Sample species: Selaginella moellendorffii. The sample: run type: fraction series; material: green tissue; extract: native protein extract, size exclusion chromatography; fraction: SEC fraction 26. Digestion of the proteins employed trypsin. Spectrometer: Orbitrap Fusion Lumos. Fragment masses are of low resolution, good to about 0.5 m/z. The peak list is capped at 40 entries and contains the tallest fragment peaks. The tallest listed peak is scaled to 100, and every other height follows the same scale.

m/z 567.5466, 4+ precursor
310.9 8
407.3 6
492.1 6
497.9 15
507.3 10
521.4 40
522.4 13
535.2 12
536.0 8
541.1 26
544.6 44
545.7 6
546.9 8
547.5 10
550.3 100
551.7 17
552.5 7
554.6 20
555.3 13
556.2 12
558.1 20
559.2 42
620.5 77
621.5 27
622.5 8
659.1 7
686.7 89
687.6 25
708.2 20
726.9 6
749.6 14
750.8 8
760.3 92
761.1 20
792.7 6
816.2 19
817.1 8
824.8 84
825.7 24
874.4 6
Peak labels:
y3 +LM[Oxidation]K: 407.3
y4 +N: 521.4
y5 +V: 620.5
y5^2+: 310.9
y6 +E: 749.6
b10^2+: 544.6
b13^2+ +IGN: 686.7
b14^2+ +F: 760.3
b15^2+ +E: 824.8
b15^3+: 550.3
b16^2+ +V: 874.4
b19^3+ +NLM[Oxidation]: 708.2
y4 isotope: 522.4
y5 isotope: 621.5
y6 isotope: 750.8
Peptide: VWDKPIGPHGIGNFEVNLM[Oxidation]K
Match confidence: 99%
Competing matches: none
Modifications: oxidation on M19
Chemical formula: C104H159N27O28S
Theoretical neutral mass: 2266.1569 Da
Bonds covered: 7 of 19
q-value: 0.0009
Neutral mass: 2266.157 Da
Order not shown by the fragments: V1-G10, I11-N13, L18-M19